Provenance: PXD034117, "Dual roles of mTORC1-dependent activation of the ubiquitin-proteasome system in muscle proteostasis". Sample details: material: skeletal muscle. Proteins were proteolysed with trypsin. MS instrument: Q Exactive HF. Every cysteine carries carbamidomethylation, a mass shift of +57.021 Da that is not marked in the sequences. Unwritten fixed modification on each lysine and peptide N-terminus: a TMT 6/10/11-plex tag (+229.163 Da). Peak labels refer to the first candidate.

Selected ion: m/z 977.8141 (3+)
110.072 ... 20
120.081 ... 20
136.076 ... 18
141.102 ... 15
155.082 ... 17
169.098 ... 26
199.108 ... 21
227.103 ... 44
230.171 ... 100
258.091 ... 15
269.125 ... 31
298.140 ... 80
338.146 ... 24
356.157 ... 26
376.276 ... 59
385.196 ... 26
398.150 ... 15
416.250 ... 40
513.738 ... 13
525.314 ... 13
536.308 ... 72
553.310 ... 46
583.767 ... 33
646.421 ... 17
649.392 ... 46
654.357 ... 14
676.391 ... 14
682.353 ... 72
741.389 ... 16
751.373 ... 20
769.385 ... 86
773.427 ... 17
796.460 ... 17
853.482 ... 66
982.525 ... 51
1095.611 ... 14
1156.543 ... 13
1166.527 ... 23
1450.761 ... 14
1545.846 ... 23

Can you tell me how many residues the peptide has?
Residue count: 22.

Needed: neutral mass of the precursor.
2930.420 Da, i.e. (m/z − 1.00728) × 3.

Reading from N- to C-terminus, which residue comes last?
Lysine, symbol K.

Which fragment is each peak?
- y1 +K, 376.276
- y2 +C, 536.308
- y3 +L, 649.392
- y4 +F, 796.460
- y5 +G, 853.482
- y6 +E, 982.525
- y7 +I, 1095.611
- y11, 1450.761
- b1 +W, 416.250
- b2 +H, 553.310
- b3 +E, 682.353
- b4 +S, 769.385
- b4^2, 385.196
- b6^2 +PC, 513.738
- b4-18, 751.373
- b8-18, 1166.527
- b8-18^2, 583.767
- a2, 525.314
- a3, 654.357
- a4, 741.389
- int. AP-28, 141.102
- int. PG, 155.082
- int. AP, 169.098
- int. TP, 199.108
- int. PE, 227.103
- int. PC, 258.091
- int. PGN, 269.125
- int. PEA, 298.140
- int. PGNS, 356.157
- H immonium, 110.072
- F immonium, 120.081
- cleaved tag, 230.171

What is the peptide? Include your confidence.
WHESPCGTPEAPGNSIEGFLCK (high)

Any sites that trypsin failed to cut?
None.

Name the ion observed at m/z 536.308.
m/z 536.308, ion y2, the last 2 residues (CK), charge 1+.

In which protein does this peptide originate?
Complement component C1q receptor (Cd93, O89103), residues 159 to 180.

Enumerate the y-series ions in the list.
y1, y2, y3, y4, y5, y6, y7 and y11.